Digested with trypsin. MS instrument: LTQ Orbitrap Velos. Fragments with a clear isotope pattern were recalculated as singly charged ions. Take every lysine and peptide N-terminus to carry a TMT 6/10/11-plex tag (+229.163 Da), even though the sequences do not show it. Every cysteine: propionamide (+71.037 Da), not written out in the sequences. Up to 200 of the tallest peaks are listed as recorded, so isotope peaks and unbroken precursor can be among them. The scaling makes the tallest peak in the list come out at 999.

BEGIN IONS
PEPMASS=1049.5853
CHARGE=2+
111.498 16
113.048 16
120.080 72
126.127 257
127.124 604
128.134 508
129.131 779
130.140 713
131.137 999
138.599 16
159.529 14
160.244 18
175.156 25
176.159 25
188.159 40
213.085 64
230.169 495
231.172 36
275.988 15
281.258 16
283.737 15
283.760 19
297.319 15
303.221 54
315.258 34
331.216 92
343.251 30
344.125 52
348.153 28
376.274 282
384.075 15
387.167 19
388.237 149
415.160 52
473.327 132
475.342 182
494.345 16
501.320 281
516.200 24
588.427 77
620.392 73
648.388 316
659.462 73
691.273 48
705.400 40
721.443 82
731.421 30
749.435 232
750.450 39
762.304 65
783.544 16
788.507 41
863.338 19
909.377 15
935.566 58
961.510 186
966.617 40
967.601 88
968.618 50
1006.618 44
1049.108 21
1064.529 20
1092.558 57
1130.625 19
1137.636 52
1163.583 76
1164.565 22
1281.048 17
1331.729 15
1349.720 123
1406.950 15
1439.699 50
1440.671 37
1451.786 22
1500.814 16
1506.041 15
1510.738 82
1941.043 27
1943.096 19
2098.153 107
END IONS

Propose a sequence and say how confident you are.
1. TGLFTPDMAFEAIVK 0.99

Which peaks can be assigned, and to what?
376.274: y1, 475.342: y2, 588.427: y3, 659.462: y4, 788.507: y5, 935.566: y6, 1006.618: y7, 1137.636: y8, 1349.720: y10, 331.216: b1, 388.237: b2, 501.320: b3, 648.388: b4, 749.435: b5, 961.510: b7, 1092.558: b8, 1163.583: b9, 1439.699: b11, 1510.738: b12, 1331.729: y10-H2O, 731.421: b5-H2O, 303.221: a1, 473.327: a3, 620.392: a4, 721.443: a5, 2098.153: p, 213.085: internal PD, 344.125: internal PDM, 348.153: internal AFE, 415.160: internal PDMA, 691.273: internal PDMAFE, 120.080: imm(F), 230.169: cleaved tag, 126.127: tag reporter, 127.124: tag reporter, 128.134: tag reporter, 129.131: tag reporter, 130.140: tag reporter, 131.137: tag reporter, 231.172: cleaved tag+i